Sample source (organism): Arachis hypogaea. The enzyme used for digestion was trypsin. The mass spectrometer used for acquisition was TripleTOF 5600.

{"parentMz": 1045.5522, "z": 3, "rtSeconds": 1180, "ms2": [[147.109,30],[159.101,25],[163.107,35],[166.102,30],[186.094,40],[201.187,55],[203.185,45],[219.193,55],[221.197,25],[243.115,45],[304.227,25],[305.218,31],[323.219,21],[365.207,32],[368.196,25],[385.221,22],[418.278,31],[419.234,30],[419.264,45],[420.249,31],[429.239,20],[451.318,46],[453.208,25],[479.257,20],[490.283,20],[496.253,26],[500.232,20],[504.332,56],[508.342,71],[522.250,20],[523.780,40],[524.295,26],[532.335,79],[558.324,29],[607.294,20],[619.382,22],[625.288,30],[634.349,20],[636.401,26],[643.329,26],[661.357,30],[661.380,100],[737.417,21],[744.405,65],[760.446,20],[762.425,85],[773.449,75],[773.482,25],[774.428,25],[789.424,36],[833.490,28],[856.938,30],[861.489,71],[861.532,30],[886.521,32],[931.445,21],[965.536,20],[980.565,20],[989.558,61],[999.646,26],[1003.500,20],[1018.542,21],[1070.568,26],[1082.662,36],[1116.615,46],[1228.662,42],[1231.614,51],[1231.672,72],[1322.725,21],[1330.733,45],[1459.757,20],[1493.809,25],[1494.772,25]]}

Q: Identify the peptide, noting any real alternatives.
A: {"(itraq8)-NIETVQGANVYPAAQQM(ox)LIHQGK(itraq8)": "99%"}

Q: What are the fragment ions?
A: 368.196 = int PAAQ | 451.318 = y1 | 496.253 = int PAAQQ | 508.342 = y2 | 532.335 = b2 | 619.382 = y3-NH3 | 636.401 = y3 | 661.380 = b3 | 737.417 = y10 2+ | 744.405 = b4-H2O | 762.425 = b4 | 773.449 = y4 | 861.489 = b5 | 989.558 = b6 | 1082.662 = y7-CH4SO | 1228.662 = y20-H2O 2+ | 1231.672 = b9 | 1330.733 = b10 | 1493.809 = b11

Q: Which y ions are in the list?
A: y1, y2, y3, y4 and y10.

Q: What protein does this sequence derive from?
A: Ubiquitin receptor RAD23 (Ahy_A09g042019, A0A445BEN5), residues 29 to 51 (shared; other genes: 1).

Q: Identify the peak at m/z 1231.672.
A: m/z 1231.672 is identified as b9, representing the first 9 residues (NIETVQGAN), charge 1+.